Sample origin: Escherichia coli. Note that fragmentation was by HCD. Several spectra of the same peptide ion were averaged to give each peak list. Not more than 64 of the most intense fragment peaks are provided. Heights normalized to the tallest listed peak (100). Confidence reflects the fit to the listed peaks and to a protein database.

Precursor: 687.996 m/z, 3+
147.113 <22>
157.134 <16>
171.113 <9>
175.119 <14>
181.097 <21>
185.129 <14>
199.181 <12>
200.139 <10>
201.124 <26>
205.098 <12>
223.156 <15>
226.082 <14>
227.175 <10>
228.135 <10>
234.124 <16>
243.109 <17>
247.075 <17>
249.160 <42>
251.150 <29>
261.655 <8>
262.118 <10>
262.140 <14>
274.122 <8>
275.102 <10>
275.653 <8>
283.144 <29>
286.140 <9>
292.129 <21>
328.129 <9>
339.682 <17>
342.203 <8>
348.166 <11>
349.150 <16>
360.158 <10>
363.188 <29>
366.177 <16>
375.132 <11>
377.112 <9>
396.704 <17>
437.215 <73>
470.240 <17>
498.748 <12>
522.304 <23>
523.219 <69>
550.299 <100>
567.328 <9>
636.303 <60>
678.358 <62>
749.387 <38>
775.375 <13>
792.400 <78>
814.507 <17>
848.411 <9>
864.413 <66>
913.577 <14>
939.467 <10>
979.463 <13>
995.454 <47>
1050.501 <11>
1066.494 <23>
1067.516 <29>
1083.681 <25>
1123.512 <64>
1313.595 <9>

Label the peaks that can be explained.
ion	m/z
y1+	147.113
y2+	262.140
y3+	363.188
y4+	523.219
y5+	636.303
y6+	749.387
y7+	864.413
y8+	995.454
y9+	1066.494
y10+	1123.512
b2+	251.150
b3+	366.177
b4+	437.215
b5+	550.299
b5++	275.653
b6+	678.358
b6++	339.682
b7+	792.400
b7++	396.704
b8+	939.467
b8++	470.240
b9++	498.748
b12+	1313.595
b3-H2O+	348.166
b7-NH3+	775.375
b9-NH3+	979.463
b10-NH3+	1050.501
a2+	223.156
a5+	522.304
internal AI-CO	157.134
internal AI	185.129
internal IL-CO	199.181
internal FG	205.098
internal IL	227.175
internal NF-CO	234.124
internal QN	243.109
internal MD	247.075
internal NF	262.118
internal LC[+57.0215]	274.122
internal DIL	342.203
internal MDI	360.158
internal GAMD	375.132
internal C[+57.0215]TD	377.112

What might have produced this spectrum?
1) HLDAIQNFGAMDILC[+57.0215]TDK | near certain, 99%